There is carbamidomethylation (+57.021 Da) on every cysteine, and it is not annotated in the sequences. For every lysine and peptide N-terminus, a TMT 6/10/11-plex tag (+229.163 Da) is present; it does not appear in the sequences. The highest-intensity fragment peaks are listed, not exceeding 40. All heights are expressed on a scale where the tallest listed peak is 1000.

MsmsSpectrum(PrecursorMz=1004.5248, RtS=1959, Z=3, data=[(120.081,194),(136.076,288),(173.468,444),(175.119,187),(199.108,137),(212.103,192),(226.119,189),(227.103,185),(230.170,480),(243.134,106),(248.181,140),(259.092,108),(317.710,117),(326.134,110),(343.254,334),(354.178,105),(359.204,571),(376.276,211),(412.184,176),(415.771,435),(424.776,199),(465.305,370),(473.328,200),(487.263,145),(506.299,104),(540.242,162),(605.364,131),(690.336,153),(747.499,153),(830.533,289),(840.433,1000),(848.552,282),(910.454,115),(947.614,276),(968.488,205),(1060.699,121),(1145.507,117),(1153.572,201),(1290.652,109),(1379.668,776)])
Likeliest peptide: LPPPLTVLEEEGQPEGQQPQQQPSR
Estimated confidence: 0.99
Modified residues: only the fixed ones
Formula: C128[13C]4H212N35[15N]O44
Monoisotopic mass: 3010.5563 Da
Bond coverage: 12 of 24
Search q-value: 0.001
From protein: Uncharacterized protein (CTHT_0040850, G0SA34)
Protein's organism: Chaetomium thermophilum
Order not fixed by the main ion series: P2-L5, E9-Q13, P14-E15, G16-Q17, P19-Q21, P23-S24
Matched peaks: 175.119 y1, 199.108 internal PE-CO, 226.119 internal QP, 227.103 internal PE, 230.170 whole tag, 243.134 internal LE, 259.092 internal EE, 343.254 b1, 354.178 internal QQP, 359.204 y3, 412.184 internal EGQP, 487.263 y4, 506.299 internal PPPLT, 540.242 internal PEGQQ, 605.364 internal PPPLTV, 690.336 y12++, 747.499 b5, 830.533 b6-H2O, 840.433 y7, 848.552 b6, 947.614 b7, 968.488 y8, 1060.699 b8, 1153.572 y10, 1379.668 y12

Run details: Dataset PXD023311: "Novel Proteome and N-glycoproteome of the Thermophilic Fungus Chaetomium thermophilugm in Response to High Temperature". The biological source of the sample is Thermochaetoides thermophila. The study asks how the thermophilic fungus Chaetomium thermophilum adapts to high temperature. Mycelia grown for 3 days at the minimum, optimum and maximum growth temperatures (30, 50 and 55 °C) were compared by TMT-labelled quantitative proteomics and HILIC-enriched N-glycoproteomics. Experimental condition: strain: CGMCC 3.17990; material: mycelium; medium: CCM medium; time: 3 days growth; temperature: 30, 50 and 55 °C mixed in one TMT set; fraction: 3. The enzyme used for digestion was trypsin. Instrument: Q Exactive Plus; fragmentation: HCD.